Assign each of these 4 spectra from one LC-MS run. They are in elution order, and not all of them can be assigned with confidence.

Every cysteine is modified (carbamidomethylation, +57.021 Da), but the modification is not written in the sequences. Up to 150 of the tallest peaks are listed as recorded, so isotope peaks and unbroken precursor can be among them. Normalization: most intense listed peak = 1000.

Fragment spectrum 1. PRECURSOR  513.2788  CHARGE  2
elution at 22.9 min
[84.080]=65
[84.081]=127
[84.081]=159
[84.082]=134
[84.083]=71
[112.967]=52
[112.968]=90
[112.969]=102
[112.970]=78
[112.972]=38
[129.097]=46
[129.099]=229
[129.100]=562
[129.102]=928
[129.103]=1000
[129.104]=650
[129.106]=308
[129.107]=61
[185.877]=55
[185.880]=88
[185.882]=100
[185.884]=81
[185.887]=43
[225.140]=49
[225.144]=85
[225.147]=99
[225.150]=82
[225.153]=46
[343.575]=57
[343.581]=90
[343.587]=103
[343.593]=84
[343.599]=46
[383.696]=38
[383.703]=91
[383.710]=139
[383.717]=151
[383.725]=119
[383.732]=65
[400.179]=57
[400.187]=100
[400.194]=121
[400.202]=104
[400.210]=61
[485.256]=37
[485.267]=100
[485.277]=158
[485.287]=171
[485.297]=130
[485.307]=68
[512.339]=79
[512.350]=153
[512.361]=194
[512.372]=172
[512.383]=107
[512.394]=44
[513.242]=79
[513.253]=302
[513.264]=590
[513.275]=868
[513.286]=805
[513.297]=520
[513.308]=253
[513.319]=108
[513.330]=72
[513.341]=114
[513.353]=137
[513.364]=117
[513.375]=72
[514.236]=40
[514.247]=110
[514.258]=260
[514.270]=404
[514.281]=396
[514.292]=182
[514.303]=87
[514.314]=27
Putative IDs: none found
Measured neutral mass: 1024.543 Da

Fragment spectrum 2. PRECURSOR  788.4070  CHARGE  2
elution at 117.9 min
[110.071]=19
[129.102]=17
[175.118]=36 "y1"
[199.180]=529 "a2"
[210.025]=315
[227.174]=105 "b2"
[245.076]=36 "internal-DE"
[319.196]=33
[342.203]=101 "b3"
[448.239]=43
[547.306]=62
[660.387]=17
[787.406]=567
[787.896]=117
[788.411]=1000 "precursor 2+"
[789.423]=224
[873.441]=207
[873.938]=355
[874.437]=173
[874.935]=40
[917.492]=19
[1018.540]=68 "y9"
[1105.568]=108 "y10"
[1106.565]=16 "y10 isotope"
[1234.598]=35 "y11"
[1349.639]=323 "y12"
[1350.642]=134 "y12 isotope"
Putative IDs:
* LLDESLPSNTLM(+15.99)AR 0.90
Error: +1.3 ppm; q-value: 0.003; Measured neutral mass: 1574.799 Da

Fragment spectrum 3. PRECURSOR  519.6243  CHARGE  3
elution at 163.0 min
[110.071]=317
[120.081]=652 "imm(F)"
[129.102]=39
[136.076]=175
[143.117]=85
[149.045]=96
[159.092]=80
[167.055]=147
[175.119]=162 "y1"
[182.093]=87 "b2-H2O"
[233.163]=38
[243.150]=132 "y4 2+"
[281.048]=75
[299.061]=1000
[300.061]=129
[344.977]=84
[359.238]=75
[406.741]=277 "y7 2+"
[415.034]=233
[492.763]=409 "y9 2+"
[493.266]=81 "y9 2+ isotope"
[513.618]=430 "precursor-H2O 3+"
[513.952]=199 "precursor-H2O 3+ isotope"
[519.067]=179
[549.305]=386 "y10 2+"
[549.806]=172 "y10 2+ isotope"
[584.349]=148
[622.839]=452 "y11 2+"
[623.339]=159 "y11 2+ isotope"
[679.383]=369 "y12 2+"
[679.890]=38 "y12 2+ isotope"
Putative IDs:
* QALFLGDIVDRGPR 0.99
Error: +2.6 ppm; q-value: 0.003; Measured neutral mass: 1555.851 Da

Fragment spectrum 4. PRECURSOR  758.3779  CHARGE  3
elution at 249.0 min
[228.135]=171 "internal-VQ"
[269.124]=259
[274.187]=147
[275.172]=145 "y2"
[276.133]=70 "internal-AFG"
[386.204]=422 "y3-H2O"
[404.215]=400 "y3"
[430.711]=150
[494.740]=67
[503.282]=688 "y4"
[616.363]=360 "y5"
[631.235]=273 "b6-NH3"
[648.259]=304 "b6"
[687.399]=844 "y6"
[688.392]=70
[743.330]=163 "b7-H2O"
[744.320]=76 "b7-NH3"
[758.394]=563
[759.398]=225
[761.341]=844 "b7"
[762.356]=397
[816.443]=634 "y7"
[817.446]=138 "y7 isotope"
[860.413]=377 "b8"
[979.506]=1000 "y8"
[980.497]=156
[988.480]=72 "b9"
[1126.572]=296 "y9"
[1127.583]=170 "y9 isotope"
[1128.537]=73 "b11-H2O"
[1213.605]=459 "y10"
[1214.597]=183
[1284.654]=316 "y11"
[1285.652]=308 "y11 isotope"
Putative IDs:
* QEAFGDLVQASFYEAIVEQK isolated at M+1 0.90
Measured neutral mass: 2272.112 Da (M+1 peak)

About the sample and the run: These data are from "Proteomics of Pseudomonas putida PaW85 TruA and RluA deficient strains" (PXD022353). Origin (species): Pseudomonas putida KT2440. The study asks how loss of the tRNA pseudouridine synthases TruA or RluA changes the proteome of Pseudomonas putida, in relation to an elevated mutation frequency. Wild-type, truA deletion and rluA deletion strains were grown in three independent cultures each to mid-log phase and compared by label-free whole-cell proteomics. Experimental condition: strain: PaW85 (KT2440 isogenic); material: whole cells; genotype: rluA deletion; medium: M9 glucose + casamino acids; time: mid-log phase. The proteins had been digested by trypsin. Data were collected on LTQ Orbitrap XL.